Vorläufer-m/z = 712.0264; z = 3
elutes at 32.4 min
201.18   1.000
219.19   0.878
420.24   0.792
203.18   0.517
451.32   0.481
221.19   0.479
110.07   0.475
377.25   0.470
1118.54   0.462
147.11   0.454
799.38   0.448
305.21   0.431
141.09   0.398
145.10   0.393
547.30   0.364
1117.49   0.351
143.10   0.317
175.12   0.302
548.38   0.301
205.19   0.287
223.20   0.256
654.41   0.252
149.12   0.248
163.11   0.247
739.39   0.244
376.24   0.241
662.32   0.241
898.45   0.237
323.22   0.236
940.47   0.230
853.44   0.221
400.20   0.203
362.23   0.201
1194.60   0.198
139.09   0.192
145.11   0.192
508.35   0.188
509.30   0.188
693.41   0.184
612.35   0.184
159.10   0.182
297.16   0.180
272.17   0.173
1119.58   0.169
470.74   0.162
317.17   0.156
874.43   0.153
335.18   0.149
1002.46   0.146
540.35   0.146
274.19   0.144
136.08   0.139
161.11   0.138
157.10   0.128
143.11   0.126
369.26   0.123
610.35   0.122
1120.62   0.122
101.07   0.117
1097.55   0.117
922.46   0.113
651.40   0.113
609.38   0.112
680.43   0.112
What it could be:
- (+304.21)-GFTENSPAQVHN(+0.98)QFPR (confidence 99%)
Formula: C87[13C]7H140N27[15N]O29 | Monoisotopic mass: 2133.0546 Da | Precursor error: +1.3 ppm | Intensity explained: 25% | Bond coverage: 13 of 15 | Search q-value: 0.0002 | From protein: Glycoside hydrolase family 31 TIM barrel domain-containing protein (C7M84_007924, A0A3R7M6W2) | Observed mass: 2133.057 Da | Residues whose order the peaks leave open: A8-Q9, Q13-F14
Fragment assignments:
y1	175.12
y2	272.17
y4	547.30
y5	662.32
y6	799.38
y6^2+	400.20
y7	898.45
y9	1097.55
y10	1194.60
b1	362.23
b2	509.30
b3	610.35
b4	739.39
b5	853.44
b6	940.47
b6-H2O	922.46
PAQ internal	297.16
Q immonium	101.07
H immonium	110.07

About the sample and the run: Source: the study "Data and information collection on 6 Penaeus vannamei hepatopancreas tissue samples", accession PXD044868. Species: Penaeus vannamei. Conditions of this sample: material: hepatopancreas; treatment: white spot syndrome virus infection; time: 12 h post infection. Peptides were produced with trypsin as the protease. Instrument for these spectra: Q Exactive HF.